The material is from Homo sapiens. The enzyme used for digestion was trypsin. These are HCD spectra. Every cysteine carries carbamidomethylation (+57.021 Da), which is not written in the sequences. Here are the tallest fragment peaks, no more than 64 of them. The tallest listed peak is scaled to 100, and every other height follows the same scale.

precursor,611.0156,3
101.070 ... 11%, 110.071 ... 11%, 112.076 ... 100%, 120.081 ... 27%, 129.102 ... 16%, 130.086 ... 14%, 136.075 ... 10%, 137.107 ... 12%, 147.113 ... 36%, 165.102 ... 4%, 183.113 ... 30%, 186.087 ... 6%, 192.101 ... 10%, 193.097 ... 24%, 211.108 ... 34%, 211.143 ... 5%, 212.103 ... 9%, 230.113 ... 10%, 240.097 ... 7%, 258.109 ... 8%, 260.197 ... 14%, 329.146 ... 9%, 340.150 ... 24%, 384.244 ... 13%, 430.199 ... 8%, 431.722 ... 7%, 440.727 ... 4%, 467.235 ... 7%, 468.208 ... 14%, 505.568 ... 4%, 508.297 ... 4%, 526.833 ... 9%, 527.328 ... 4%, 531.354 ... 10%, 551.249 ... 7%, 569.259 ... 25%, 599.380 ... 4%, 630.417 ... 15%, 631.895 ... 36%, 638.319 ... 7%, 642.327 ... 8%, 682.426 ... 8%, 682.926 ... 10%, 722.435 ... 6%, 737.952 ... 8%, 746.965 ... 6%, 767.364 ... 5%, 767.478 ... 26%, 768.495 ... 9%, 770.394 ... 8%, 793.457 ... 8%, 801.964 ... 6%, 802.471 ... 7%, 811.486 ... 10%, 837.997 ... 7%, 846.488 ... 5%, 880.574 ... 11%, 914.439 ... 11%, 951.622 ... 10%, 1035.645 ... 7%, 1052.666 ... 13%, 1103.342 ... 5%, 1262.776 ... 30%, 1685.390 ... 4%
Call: [+42.0106]-PAEQTPLTALHVASLIK
Confidence: 99%
Mods: acetylation on the N-terminus
Protein: Aldehyde dehydrogenase 1A1 (ALDH1A1, P00352)
Precursor neutral mass: 1830.025 Da
Residues whose order the peaks leave open: P6-L7, T8-A9, A13-L15
Peak annotations: y1 +K = 147.113; y2 +I = 260.197; y5 +ASL = 531.354; y6 +V = 630.417; y7 +H = 767.478; y7++ = 384.244; y8 +L = 880.574; y10++ +TA = 526.833; y12 +PL = 1262.776; y12++ = 631.895; y13++ +T = 682.426; y16++ +AEQ = 846.488; b2 +[+42.0106]-PA = 211.108; b3 +E = 340.150; b4 +Q = 468.208; b5 +T = 569.259; y1-H2O = 129.102; y1-NH3 = 130.086; y15-H2O++ = 801.964; b2-H2O = 193.097; b5-H2O = 551.249; b12-NH3++ = 642.327; a1 = 112.076; a2 = 183.113; int(PL) = 211.143; int(QT-H2O) = 212.103; int(QT) = 230.113; int(EQ-H2O) = 240.097; int(EQ) = 258.109; int(AEQ) = 329.146; immonium Q = 101.070; immonium H = 110.071; y13++ 13C = 682.926; y15-H2O++ 13C = 802.471